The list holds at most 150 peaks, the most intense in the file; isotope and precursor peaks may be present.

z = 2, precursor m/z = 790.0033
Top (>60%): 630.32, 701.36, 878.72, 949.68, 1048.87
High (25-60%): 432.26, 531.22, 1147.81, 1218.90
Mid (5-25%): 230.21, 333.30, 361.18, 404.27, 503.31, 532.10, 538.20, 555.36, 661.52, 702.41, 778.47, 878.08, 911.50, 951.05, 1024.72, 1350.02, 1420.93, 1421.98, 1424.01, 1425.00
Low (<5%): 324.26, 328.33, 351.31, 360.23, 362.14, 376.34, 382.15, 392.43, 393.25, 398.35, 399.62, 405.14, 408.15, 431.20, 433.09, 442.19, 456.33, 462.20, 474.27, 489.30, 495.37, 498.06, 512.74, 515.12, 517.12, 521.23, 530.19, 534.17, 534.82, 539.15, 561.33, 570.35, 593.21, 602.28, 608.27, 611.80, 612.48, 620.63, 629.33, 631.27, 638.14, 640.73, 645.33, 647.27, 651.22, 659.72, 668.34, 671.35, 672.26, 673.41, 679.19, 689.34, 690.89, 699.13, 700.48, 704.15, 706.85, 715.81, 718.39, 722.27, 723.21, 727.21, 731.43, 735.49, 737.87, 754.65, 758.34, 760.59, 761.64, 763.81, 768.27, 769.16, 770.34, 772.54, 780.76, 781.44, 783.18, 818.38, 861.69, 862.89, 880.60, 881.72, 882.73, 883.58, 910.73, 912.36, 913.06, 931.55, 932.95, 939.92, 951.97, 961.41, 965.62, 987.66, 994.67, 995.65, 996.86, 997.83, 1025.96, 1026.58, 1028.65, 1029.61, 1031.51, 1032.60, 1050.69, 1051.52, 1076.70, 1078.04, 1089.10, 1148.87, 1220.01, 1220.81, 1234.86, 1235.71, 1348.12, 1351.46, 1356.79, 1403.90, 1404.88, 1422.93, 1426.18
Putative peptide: [TMT6plex]-MAVVAPILPLLGR
How sure: 0.99
Close rivals: n/a
Calculated mass: 1577.9894 Da | Precursor mass error: +1.7 ppm | Bonds covered: 8 of 12 | Protein match: F-box domain-containing protein (PAPYR_3496, A0ABQ8UMQ5) | Protein's organism: Paratrimastix pyriformis | Observed mass: 1577.992 Da | Order not fixed by the main ion series: P6-I7, P9-L10, L11-R13
Fragment ions: 328.33 (y3-NH3), 333.30 (a1), 361.18 (b1), 362.14 (b1 13C), 404.27 (a2), 432.26 (b2), 433.09 (b2 13C), 503.31 (a3), 531.22 (b3), 532.10 (b3 13C), 555.36 (y5), 602.28 (a4), 630.32 (b4), 631.27 (b4 13C), 668.34 (y6), 673.41 (a5), 701.36 (b5), 702.41 (b5 13C), 878.72 (y8), 911.50 (b7), 912.36 (b7 13C), 949.68 (y9), 1024.72 (b8), 1048.87 (y10), 1147.81 (y11), 1148.87 (y11 13C), 1218.90 (y12), 1220.01 (y12 13C), 1234.86 (b10), 1235.71 (b10 13C)

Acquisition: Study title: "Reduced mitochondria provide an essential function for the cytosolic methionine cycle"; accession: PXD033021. Source organism: Paratrimastix pyriformis. Recorded for this sample: material: cells; tmt channels: differential centrifugation subcellular fractions (LOPIT). The protease here was trypsin. Instrument: Orbitrap Fusion; fragmentation: CID. Fragment tolerance: 0.5 m/z.